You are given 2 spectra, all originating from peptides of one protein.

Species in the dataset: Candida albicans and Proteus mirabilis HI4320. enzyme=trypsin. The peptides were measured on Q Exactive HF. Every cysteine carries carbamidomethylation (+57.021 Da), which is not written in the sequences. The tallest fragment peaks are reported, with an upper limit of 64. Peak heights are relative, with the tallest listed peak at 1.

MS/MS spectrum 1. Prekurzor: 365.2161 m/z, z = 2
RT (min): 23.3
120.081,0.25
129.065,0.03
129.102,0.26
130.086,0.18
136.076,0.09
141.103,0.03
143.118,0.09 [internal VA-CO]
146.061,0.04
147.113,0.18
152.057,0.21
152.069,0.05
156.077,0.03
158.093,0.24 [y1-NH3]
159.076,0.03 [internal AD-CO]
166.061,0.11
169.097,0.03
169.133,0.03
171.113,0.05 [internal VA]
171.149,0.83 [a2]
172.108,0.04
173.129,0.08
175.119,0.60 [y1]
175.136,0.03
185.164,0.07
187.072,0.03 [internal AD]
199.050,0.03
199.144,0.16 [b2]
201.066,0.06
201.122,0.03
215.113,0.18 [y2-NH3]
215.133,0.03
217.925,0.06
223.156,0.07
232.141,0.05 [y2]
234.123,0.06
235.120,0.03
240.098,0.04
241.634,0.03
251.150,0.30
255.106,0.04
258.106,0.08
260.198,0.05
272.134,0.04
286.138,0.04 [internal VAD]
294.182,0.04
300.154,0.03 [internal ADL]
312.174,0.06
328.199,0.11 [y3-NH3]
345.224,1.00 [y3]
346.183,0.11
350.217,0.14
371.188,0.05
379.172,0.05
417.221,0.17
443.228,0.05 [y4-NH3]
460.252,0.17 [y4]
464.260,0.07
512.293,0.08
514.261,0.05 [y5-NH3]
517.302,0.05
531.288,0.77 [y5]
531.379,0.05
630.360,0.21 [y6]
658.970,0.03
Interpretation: VVADLGR
Probability correct: 99%
Probably mixed in: LHVNVDAGNR, 3+, precursor 365.53. Ions: 251.150: b2 | 346.183: y3 | 350.217: b3 | 417.221: y4 | 464.260: b4

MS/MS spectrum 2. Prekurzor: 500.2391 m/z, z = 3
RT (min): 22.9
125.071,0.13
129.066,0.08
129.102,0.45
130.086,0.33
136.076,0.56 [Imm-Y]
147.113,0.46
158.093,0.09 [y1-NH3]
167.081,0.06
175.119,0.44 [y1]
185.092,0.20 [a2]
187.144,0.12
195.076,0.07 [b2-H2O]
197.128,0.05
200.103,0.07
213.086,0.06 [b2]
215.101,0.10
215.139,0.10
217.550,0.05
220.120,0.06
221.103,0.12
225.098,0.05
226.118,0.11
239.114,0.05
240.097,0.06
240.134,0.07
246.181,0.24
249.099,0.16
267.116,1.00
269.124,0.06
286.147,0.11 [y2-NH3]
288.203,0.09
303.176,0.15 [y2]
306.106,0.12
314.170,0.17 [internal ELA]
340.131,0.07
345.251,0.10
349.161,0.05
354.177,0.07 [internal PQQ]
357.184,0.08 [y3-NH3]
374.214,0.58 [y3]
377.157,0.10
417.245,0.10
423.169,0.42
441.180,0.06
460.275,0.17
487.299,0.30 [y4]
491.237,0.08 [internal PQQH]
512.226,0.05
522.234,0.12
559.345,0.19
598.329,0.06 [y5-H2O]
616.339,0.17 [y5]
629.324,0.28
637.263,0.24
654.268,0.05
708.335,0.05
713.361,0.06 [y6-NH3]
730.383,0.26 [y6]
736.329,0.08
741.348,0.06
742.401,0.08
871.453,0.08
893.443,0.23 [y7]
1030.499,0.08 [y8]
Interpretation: DPQQHYNELAQR
Probability correct: 99%

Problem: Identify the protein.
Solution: Phosphoglucomutase (pgm, B4ESN8, Proteus mirabilis).

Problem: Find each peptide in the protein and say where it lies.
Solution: VVADLGR (358-364), DPQQHYNELAQR (428-439).

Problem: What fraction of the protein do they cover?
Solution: They cover 19 of 547 residues (3%).